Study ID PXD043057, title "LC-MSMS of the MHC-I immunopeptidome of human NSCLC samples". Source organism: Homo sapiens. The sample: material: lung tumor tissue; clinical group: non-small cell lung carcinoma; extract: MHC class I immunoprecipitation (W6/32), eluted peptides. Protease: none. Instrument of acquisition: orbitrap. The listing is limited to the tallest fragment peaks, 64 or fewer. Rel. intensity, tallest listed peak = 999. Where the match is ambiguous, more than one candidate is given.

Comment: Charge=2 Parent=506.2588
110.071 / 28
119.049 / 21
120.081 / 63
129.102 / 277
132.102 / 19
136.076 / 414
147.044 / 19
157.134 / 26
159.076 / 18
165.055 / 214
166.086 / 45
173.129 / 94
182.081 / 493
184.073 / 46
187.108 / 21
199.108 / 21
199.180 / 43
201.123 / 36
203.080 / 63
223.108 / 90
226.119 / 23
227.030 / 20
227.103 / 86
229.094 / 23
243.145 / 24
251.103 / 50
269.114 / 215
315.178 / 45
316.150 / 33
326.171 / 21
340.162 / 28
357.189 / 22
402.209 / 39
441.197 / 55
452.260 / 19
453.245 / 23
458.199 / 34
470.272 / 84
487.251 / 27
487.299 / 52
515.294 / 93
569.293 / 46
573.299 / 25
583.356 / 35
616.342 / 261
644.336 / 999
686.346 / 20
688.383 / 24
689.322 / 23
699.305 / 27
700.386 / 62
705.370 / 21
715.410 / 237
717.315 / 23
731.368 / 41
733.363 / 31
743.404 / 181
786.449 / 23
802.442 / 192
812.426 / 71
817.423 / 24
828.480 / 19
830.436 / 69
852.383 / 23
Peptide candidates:
1. ASRSLEVSY (99%)
Modified residues: none
Error: -0.2 ppm
Share of listed intensity explained: 65%
Cleavages seen: 7 of 8
Neutral mass: 1010.503 Da
Labelled peaks: 644.34 b6, 182.08 y1, 136.08 immonium Y, 616.34 a6, 715.41 a7, 269.11 y2, 802.44 a8, 743.40 b7, 173.13 internal SL-CO, 515.29 b5, 812.43 b8-H2O, 830.44 b8, 487.30 a5, 251.10 y2-H2O, 315.18 b3, 402.21 b4, 201.12 internal SL, 316.15 internal EVS, 187.11 internal VS, 159.08 b2